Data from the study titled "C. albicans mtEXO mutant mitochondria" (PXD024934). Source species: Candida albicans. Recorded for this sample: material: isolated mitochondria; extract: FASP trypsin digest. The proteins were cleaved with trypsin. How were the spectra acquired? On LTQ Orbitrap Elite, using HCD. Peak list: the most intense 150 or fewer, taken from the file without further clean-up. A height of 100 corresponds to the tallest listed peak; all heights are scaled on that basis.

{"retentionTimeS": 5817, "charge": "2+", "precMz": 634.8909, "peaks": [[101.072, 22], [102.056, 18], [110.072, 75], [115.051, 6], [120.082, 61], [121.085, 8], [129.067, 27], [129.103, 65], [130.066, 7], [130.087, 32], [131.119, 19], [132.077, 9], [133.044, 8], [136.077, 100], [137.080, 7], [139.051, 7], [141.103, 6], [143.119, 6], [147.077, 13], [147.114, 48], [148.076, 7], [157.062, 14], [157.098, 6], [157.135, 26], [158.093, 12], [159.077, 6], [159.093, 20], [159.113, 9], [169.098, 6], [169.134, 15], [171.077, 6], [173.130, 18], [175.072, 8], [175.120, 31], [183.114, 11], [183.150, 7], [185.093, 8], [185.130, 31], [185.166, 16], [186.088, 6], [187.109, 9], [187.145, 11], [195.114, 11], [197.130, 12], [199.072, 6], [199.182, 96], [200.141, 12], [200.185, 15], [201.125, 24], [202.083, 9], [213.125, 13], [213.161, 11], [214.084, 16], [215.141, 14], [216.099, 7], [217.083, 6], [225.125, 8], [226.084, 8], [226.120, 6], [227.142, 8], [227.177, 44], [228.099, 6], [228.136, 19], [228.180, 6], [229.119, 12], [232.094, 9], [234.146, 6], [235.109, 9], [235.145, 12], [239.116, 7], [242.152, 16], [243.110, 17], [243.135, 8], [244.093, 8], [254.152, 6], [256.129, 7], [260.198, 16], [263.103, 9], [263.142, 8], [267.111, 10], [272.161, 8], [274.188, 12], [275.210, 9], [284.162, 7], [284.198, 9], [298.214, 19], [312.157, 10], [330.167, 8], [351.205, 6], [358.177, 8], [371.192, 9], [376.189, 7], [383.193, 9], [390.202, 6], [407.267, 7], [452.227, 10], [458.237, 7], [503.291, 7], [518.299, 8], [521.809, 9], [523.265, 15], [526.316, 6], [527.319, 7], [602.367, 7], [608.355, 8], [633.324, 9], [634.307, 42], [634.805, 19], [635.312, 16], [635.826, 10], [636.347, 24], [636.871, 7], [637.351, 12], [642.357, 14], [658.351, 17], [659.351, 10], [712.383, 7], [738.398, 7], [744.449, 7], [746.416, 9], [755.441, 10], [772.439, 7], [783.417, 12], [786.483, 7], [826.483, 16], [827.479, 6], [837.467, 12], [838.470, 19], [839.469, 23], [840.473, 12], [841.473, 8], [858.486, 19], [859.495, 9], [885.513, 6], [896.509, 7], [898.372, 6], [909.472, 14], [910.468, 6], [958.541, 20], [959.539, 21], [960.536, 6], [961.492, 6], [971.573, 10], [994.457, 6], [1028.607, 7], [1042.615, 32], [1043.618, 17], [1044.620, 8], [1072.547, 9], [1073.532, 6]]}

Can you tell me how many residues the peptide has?
It contains 11 residues.

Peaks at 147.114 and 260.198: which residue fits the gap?
The gap comes to 113.084. The residue that fits is leucine or isoleucine (L/I), residue mass 113.084.

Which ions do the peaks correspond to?
immonium H	110.072
immonium F	120.082
immonium F 13C	121.085
y1-H2O	129.103
y1-NH3	130.087
y1	147.114
a2	199.182
a2 13C	200.185
b2	227.177
b2 13C	228.180
y2	260.198
b3	298.214
y3	407.267
int LNSH	452.227
y9(2+)	521.809
y6	744.449
y7	858.486
y7 13C	859.495
y8	971.573
y9	1042.615
y9 13C	1043.618
y9 13C2	1044.620

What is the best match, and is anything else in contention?
IIALNSHLFLK
Reliability: 0.98